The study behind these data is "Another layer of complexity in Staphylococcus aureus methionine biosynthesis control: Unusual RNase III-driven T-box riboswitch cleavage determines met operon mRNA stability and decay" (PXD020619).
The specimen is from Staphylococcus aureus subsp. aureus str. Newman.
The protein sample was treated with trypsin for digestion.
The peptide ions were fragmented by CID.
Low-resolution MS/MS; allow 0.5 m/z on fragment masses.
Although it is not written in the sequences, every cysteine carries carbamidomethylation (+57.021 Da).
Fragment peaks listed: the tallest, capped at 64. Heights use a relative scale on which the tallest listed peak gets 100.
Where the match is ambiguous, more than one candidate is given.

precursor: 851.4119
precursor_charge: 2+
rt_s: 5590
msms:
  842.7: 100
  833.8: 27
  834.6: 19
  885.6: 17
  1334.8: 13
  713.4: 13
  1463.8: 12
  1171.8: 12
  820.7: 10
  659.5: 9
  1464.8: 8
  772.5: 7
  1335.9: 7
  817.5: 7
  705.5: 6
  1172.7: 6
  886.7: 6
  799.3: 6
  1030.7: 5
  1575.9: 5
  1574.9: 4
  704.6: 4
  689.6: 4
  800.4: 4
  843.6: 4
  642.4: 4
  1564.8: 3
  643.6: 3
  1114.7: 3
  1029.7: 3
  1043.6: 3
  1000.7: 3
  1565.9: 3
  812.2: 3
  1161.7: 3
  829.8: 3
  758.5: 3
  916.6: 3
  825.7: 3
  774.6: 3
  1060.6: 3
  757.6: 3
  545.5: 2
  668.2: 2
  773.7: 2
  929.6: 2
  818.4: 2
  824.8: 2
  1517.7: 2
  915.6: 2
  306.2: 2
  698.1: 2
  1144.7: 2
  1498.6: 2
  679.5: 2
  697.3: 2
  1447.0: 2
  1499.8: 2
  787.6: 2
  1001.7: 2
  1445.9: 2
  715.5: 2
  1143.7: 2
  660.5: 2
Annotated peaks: p-H2O++ 842.7 | y(7)+ 885.6 | y(11)+ 1334.8 | y(12)+ 1463.8 | y(10)+ 1171.8 | y(5)+ 659.5 | y(12)+ isotope 1464.8 | y(6)+ 772.5 | y(11)+ isotope 1335.9 | b(7)+ 817.5 | y(10)+ isotope 1172.7 | y(7)+ isotope 886.7 | b(7)-H2O+ 799.3 | y(5)-NH3+ 642.4 | y(13)+ 1564.8 | y(9)+ 1114.7 | b(9)+ 1043.6 | y(8)+ 1000.7 | y(13)+ isotope 1565.9 | y(4)+ 545.5 | y(6)+ isotope 773.7 | b(7)+ isotope 818.4 | b(13)+ 1517.7 | y(12)-H2O+ isotope 1447.0 | y(8)+ isotope 1001.7 | y(12)-H2O+ 1445.9 | y(5)+ isotope 660.5
Best hit: HTEYGNDLLNNFVR[+10.0083] - 0.99
Elemental formula: C68[13C]6H110N18[15N]4O24; Theoretical neutral mass: 1700.8146 Da; Precursor error: -3.1 ppm; Protein match: GMP synthase [glutamine-hydrolyzing] (guaA, A6QE71); Taxon: Staphylococcus aureus; Stretches of unproven order: N11-V13